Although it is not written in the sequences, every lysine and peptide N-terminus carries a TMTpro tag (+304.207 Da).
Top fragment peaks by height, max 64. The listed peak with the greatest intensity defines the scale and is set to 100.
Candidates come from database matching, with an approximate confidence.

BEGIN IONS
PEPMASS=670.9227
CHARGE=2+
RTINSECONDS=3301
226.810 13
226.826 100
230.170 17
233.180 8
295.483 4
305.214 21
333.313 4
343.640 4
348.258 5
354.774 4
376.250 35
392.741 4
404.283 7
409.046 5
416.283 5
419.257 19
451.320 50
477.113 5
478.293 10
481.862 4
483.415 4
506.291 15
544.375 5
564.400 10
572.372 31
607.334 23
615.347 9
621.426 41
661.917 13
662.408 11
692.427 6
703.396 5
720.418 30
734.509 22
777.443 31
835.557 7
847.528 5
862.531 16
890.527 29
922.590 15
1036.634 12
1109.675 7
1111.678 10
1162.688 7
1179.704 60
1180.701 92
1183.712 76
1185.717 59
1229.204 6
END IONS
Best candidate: NSTLGLK, probability 99%
Modified residues: only the fixed ones | Molecular formula: C47[13C]14H107N11[15N]4O17 | Calculated monoisotopic mass: 1339.8320 Da | Precursor error: -0.9 ppm | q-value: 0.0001 | Protein: MnmC-like methyltransferase domain-containing protein (Bd1986, Q6MLM1) | Location: 243-249 | Taxon: Bdellovibrio bacteriovorus
Peak annotations: 451.32 y1 | 564.40 y2 | 621.43 y3 | 734.51 y4 | 835.56 y5 | 922.59 y6 | 419.26 b1 | 506.29 b2 | 607.33 b3 | 720.42 b4 | 777.44 b5 | 890.53 b6 | 703.40 b4-NH3 | 478.29 a2 | 692.43 a4 | 862.53 a6 | 661.92 prec-H2O++ | 662.41 prec-NH3++ | 305.21 whole tag

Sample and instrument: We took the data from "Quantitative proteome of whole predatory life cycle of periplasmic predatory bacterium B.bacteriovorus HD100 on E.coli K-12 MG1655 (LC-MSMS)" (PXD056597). The sample under study is from Bdellovibrio bacteriovorus HD100. Sample conditions: strain: HD100 and K-12 MG1655; material: cell pellet; genotype: wild type; medium: Ca/HEPES buffer. Digestion protease: trypsin. Instrument of acquisition: Orbitrap Fusion Lumos.